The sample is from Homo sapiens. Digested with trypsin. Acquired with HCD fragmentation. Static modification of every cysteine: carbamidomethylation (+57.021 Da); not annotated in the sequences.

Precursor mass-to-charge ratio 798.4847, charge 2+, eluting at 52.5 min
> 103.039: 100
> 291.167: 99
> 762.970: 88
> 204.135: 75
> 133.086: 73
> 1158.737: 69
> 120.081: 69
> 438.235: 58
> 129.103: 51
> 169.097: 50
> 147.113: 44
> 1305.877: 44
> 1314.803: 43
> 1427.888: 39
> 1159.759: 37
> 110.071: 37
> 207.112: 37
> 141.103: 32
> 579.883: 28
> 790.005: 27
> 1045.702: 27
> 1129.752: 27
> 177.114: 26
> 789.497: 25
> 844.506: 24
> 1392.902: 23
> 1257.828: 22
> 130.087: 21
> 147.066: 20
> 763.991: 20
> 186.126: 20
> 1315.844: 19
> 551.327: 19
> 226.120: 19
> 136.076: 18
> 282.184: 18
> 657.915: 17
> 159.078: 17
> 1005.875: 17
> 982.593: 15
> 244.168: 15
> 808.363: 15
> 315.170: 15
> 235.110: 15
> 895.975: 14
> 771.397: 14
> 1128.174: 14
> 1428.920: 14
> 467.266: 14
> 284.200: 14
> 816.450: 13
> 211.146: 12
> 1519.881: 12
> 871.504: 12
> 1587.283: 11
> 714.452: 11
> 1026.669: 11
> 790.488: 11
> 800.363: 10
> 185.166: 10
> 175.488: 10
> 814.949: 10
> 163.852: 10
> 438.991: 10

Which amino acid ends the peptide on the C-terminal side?
Lysine (K).

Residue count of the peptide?
16 residues long.

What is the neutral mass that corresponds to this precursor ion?
Computed: 1594.955 Da. Method: (m/z − 1.00728) × 2.

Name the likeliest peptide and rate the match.
APLGGAPRLVLLFSGK
Reliability: 99%

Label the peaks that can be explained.
147.113 = y1 +K, 204.135 = y2 +G, 291.167 = y3 +S, 438.235 = y4 +F, 551.327 = y5 +L, 1314.803 = y13, 657.915 = y13++, 1427.888 = y14 +L, 714.452 = y14++, 762.970 = y15++ +P, 169.097 = b2 +AP, 282.184 = b3 +L, 467.266 = b6 +GGA, 1158.737 = b12, 579.883 = b12++, 129.103 = y1-H2O, 130.087 = y1-NH3, 186.126 = y2-H2O, 141.103 = a2, 789.497 = p-H2O++, 207.112 = int(FS-CO), 211.146 = int(PL), 226.120 = int(GAP), 235.110 = int(FS), 120.081 = immonium F, 790.005 = p-H2O++ iso1

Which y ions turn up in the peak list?
y1, y2, y3, y4, y5, y13, y14 and y15.

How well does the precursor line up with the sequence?
Theoretical m/z 798.4852; mass error -0.7 ppm.